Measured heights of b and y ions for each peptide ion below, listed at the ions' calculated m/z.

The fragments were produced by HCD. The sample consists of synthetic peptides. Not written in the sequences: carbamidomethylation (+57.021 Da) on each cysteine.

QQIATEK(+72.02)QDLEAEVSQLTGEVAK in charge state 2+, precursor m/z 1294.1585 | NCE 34
147.113 ... 393 y1
218.150 ... 459 y2
257.124 ... 1000 b2
317.218 ... 314 y3
370.208 ... 334 b3
503.282 ... 413 y5
604.330 ... 665 y6
717.414 ... 595 y7
932.505 ... 942 y9
1031.573 ... 570 y10
1114.537 ... 194 b9
1160.616 ... 336 y11
1231.653 ... 478 y12
1360.695 ... 437 y13
1427.701 ... 223 b12
1473.780 ... 406 y14
1588.807 ... 336 y15
1716.865 ... 260 y16
1916.981 ... 265 y17

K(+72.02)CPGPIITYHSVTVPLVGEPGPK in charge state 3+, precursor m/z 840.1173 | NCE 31
147.113 ... 140 y1
244.166 ... 96 y2
301.187 ... 47 y3
306.644 ... 6 b5 2+
398.240 ... 149 y4
527.282 ... 6 y5
584.304 ... 69 y6
612.281 ... 20 b5
713.363 ... 4 b12 2+
763.887 ... 70 b13 2+
790.428 ... 2 y15 2+
840.951 ... 1000 y16 2+
861.948 ... 11 b15 2+
893.509 ... 145 y9
968.024 ... 7 b17 2+
992.578 ... 7 y10
1002.562 ... 52 y19 2+
1031.073 ... 19 y20 2+
1061.056 ... 14 b19 2+
1079.599 ... 105 y21 2+
1093.625 ... 24 y11
1102.560 ... 9 b9
1192.694 ... 32 y12
1279.726 ... 37 y13
1416.785 ... 22 y14

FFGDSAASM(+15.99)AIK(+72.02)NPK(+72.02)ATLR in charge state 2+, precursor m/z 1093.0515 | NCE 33
175.119 ... 203 y1
288.203 ... 93 y2
295.144 ... 135 b2
352.166 ... 30 b3
389.251 ... 210 y3
460.288 ... 209 y4
467.193 ... 111 b4
625.262 ... 57 b6
660.404 ... 31 y5
696.299 ... 57 b7
757.457 ... 1000 y6
871.500 ... 703 y7
930.366 ... 25 b9
1001.403 ... 42 b10
1071.616 ... 897 y8
1184.700 ... 442 y9
1255.737 ... 517 y10
1402.772 ... 145 y11
1489.804 ... 181 y12
1560.841 ... 142 y13

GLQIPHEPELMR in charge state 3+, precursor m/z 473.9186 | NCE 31
171.113 ... 641 b2
175.119 ... 420 y1
299.171 ... 214 b3
306.159 ... 30 y2
323.173 ... 150 y5 2+
419.243 ... 87 y3
456.224 ... 1000 y7 2+
504.750 ... 858 y8 2+
548.286 ... 12 y4
561.292 ... 90 y9 2+
625.322 ... 38 y10 2+
645.339 ... 718 y5
646.367 ... 7 b6
774.381 ... 212 y6
911.440 ... 95 y7
1008.493 ... 308 y8

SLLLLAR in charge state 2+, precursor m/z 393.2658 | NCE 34
175.119 ... 350 y1
201.123 ... 18 b2
314.207 ... 66 b3
359.240 ... 203 y3
427.292 ... 22 b4
472.324 ... 1000 y4
585.408 ... 394 y5